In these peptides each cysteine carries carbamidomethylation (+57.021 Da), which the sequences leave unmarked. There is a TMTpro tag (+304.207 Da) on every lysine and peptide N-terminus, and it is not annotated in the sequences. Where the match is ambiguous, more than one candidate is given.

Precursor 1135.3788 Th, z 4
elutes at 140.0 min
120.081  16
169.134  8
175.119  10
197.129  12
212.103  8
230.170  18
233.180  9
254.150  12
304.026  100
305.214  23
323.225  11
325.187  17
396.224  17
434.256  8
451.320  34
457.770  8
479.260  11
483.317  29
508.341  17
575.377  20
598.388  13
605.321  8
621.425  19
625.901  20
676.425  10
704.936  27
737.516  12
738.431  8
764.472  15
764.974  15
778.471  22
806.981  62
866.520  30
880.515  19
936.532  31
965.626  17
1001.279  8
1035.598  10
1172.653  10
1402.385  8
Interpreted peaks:
y1 +K 451.32
y2 +G 508.34
y3 +L 621.43
y6 +AED 936.53
y7 +V 1035.60
y8 +H 1172.65
b1 +K 737.52
b3 +LD 965.63
b3++ 483.32
b5++ +AL 575.38
b6++ +T 625.90
b7++ +T 676.43
b8++ +G 704.94
b9++ +F 778.47
b10++ +G 806.98
b11++ +F 880.52
internal-PV-CO 169.13
internal-PV 197.13
internal-PVG 254.15
internal-PVGA 325.19
internal-PVGAA 396.22
Imm-F 120.08
whole tag 305.21
Sequence: KLDALTTGFGFPVGAATLADEVGIDVAQHVAEDLGK (prob. 0.90)
Formula: C186[13C]21H332N44[15N]6O62 | Theoretical neutral mass: 4537.4890 Da | Explained intensity: 62% | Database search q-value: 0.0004 | From protein: Trifunctional enzyme subunit alpha, mitochondrial (Hadha, Q64428) | Position in protein: 570-605 | Organism: Rattus norvegicus | Measured neutral mass: 4537.486 Da | Order not fixed by the main ion series: L2-D3, A4-L5, P12-Q28, A31-D33

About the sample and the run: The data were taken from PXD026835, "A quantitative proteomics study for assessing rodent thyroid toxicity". The sample was obtained from Rattus norvegicus. Male Wistar rats were fed the direct thyroid toxicant propylthiouracil or the indirect toxicant phenytoin at two doses for 2 or 4 weeks, or 4 weeks plus 2 weeks recovery, with vehicle-diet controls, to study thyroid toxicity by multi-omics. Liver and thyroid proteomes were measured in TMTpro 16-plex mixes, each combining treatment groups, controls and a pooled reference. The runs here are the two fractions of one liver TMT mix. Experimental condition: strain: Wistar (RjHan:WI), male; material: liver; fraction: 2. Proteolytic enzyme: trypsin. MS2 spectra: HCD, acquired on Q Exactive HF.